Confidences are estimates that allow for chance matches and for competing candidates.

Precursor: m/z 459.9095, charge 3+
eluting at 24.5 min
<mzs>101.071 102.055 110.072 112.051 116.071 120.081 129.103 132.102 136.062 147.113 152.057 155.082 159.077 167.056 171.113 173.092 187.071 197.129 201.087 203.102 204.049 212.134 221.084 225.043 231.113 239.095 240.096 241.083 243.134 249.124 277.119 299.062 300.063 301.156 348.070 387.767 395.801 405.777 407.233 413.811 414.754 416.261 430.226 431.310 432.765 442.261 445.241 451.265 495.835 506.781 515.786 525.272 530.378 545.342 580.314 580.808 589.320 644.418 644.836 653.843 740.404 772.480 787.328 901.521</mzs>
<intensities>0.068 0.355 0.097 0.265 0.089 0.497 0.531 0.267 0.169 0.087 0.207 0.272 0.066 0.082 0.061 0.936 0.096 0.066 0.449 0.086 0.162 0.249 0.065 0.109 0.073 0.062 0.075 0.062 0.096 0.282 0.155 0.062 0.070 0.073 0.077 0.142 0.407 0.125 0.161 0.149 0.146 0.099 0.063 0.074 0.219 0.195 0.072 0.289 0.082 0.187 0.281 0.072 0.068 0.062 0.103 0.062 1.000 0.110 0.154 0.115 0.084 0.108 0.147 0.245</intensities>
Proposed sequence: AEFEEQNVRKK (confidence 0.99)
Formula: C59H96N18O20 | Calculated monoisotopic mass: 1376.7048 Da | Species: Homo sapiens | Precursor neutral mass: 1376.707 Da | Residues the ladder does not order: R9-K10
Interpreted peaks: {"imm(Q)": 101.071, "imm(E)": 102.055, "imm(F)": 120.081, "y1-H2O+": 129.103, "y1+": 147.113, "a2+": 173.092, "b2+": 201.087, "internal EF-CO": 249.124, "internal EF": 277.119, "y3+": 431.310, "y7-H2O++": 442.261, "y7++": 451.265, "y8-H2O++": 506.781, "y8++": 515.786, "y4+": 530.378, "y9-H2O++": 580.314, "y9-NH3++": 580.808, "y9++": 589.320, "y5+": 644.418, "y10-H2O++": 644.836, "y10++": 653.843, "y6+": 772.480, "y7+": 901.521}

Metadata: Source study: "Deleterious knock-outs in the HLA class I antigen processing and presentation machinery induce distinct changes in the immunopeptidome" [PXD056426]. The sample under study is from Homo sapiens. The sample: strain: HAP1; material: cultured cells; extract: HLA class I immunopeptides (W6/32 immunoprecipitation). No protease was added before measurement. The peptide ions were fragmented by HCD; the mass spectrometer was Q Exactive HF.